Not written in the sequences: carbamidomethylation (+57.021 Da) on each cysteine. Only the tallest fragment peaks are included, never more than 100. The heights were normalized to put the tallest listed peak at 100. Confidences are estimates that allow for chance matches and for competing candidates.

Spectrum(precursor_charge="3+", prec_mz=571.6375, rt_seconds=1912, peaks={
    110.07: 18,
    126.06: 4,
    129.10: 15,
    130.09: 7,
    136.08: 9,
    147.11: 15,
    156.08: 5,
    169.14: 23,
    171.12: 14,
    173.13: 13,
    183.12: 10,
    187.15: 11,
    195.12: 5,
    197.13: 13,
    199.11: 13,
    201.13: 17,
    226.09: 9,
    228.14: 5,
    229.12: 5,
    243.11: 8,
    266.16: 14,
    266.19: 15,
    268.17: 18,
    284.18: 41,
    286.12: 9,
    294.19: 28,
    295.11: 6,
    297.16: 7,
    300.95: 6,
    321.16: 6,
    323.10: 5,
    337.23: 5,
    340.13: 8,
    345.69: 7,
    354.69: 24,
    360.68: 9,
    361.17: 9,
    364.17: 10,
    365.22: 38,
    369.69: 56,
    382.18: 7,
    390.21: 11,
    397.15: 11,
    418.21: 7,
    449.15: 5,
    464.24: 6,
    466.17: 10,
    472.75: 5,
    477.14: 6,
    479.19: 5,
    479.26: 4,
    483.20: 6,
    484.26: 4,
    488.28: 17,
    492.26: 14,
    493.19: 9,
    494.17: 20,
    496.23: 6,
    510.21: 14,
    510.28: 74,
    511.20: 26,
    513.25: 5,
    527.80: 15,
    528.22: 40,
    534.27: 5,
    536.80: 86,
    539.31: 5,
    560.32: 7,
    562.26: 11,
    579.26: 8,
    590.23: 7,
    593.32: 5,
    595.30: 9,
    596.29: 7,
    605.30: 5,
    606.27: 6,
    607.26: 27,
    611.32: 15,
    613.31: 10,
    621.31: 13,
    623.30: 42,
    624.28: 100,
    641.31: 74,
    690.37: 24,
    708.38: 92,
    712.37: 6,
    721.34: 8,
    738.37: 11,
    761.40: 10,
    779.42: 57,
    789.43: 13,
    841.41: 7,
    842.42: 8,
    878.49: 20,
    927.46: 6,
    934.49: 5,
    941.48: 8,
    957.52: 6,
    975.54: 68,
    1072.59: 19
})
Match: QNNGNIPPVAPTPEHK
Estimated probability: 99%
Other possibilities: -
PTMs: none
Chemical formula: C74H117N23O24
Theoretical neutral mass: 1711.8642 Da
Error: +15.4 ppm
Intensity explained: 73%
Cleavages seen: 11 of 15
Source protein: Stress response regulator gls24 homolog (CKN69_00100, A0A7Z8G6Y4)
Position in protein: 9-24
Taxon: Carnobacterium divergens
Residues the ladder does not order: Q1-N2, N3-N5, P13-E14
Interpreted peaks:
m/z 110.07: imm. H
m/z 129.10: y1-H2O
m/z 130.09: y1-NH3
m/z 147.11: y1
m/z 169.14: internal PV-CO
m/z 171.12: internal VA
m/z 195.12: internal PP
m/z 197.13: internal PV
m/z 199.11: internal PT
m/z 226.09: b2-NH3
m/z 228.14: internal NI
m/z 243.11: b2
m/z 266.16: y2-H2O
m/z 268.17: internal PVA
m/z 284.18: y2
m/z 286.12: internal NNG
m/z 294.19: internal PPV
m/z 297.16: y5-H2O++
m/z 340.13: b3-NH3
m/z 345.69: y6-H2O++
m/z 354.69: y6++
m/z 364.17: internal PEH
m/z 365.22: internal PPVA
m/z 390.21: y7++
m/z 397.15: b4-NH3
m/z 479.26: y9-H2O++
m/z 488.28: y9++
m/z 492.26: y4-H2O
m/z 510.21: b5-H2O
m/z 510.28: y4
m/z 511.20: b5-NH3
m/z 527.80: y10-H2O++
m/z 528.22: b5
m/z 536.80: y10++
m/z 593.32: y5-H2O
m/z 611.32: y5
m/z 613.31: a6
m/z 623.30: b6-H2O
m/z 624.28: b6-NH3
m/z 641.31: b6
m/z 690.37: y6-H2O
m/z 708.38: y6
m/z 721.34: b7-NH3
m/z 738.37: b7
m/z 761.40: y7-H2O
m/z 779.42: y7
m/z 878.49: y8
m/z 934.49: b9
m/z 957.52: y9-H2O
m/z 975.54: y9
m/z 1072.59: y10

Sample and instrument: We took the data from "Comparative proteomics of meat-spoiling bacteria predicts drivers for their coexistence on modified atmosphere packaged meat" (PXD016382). The sample: material: bacterial cells; medium: meat simulation medium; time: exponential growth phase. The protease here was trypsin. Setup: Q Exactive HF-X, HCD.